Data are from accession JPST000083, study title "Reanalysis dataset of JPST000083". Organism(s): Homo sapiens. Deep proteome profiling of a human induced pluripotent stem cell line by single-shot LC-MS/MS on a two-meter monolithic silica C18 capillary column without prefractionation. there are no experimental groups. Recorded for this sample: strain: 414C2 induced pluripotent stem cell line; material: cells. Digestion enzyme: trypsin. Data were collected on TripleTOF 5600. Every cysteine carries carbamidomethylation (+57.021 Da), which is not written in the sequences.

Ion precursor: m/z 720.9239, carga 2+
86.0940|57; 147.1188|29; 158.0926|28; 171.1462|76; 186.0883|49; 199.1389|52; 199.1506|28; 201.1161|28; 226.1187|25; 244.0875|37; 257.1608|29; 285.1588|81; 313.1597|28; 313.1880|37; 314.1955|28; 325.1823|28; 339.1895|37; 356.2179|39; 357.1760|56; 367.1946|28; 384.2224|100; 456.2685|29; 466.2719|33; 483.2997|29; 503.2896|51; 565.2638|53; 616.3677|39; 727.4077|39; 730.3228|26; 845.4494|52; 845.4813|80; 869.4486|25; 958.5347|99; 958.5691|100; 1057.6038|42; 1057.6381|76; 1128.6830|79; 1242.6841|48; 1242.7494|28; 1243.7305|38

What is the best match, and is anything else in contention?
VVNAVLTQIDQIK
Match confidence: high

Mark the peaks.
y8 958.57
b4 384.22
internal VNA 285.16
y7 845.48
y10 1128.68
y9 1057.64
a2 171.15
imm. L/I 86.09
y4 503.29
internal NA 186.09
y11 1242.68
y5 616.37
y6-NH3 727.41
b3 313.19
b5-NH3 466.27
b5 483.30
internal NA-CO 158.09
b4-NH3 367.19

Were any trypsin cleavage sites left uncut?
No missed sites.

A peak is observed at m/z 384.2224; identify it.
That peak, m/z 384.2224, is b4: the first 4 residues (VVNA), charge 1+.